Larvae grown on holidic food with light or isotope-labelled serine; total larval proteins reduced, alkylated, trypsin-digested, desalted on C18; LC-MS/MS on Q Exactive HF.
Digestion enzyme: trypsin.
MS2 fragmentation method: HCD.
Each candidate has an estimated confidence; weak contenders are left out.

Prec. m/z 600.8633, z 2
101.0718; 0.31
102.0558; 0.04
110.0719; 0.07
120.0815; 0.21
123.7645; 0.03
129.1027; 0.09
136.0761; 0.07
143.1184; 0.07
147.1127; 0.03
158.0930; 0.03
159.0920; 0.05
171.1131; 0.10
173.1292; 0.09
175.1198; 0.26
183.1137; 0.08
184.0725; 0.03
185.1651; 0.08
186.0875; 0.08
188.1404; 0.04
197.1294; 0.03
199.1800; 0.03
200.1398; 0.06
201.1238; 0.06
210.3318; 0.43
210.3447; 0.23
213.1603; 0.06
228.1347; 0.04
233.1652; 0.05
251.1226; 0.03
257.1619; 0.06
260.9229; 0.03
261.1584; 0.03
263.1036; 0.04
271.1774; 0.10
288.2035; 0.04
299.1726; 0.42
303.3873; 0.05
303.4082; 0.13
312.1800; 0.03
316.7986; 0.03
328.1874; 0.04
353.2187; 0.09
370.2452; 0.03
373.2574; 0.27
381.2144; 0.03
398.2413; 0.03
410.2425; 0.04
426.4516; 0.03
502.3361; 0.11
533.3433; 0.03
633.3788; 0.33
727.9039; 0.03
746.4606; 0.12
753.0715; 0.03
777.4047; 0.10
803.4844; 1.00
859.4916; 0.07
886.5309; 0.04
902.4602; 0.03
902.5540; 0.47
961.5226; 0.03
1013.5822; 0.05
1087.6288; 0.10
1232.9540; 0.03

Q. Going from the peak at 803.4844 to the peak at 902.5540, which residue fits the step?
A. The spacing of 99.0696 matches valine (V), whose residue mass is 99.0684.

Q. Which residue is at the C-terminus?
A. R, arginine.

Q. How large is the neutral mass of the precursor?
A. The calculation (m/z − 1.00728) × 2 returns 1199.712 Da.

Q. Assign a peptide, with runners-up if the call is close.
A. LGQVGIMTIIR
Chance of being right: 99%

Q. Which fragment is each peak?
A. {"101.0718": "Q immonium", "143.1184": "a2", "158.0930": "y1-NH3", "171.1131": "b2", "175.1198": "y1", "186.0875": "internal GQ", "200.1398": "internal QV-CO", "228.1347": "internal QV", "271.1774": "a3", "288.2035": "y2", "299.1726": "b3", "370.2452": "a4", "381.2144": "b4-NH3", "398.2413": "b4", "502.3361": "y4", "633.3788": "y5", "746.4606": "y6", "803.4844": "y7", "902.5540": "y8", "1013.5822": "y9-NH3", "1087.6288": "y10"}

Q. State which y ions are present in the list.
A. y1, y2, y4, y5, y6, y7, y8 and y10.

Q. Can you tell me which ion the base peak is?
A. Peak m/z 803.4844 -> y7: the last 7 residues (GIMTIIR), charge 1+.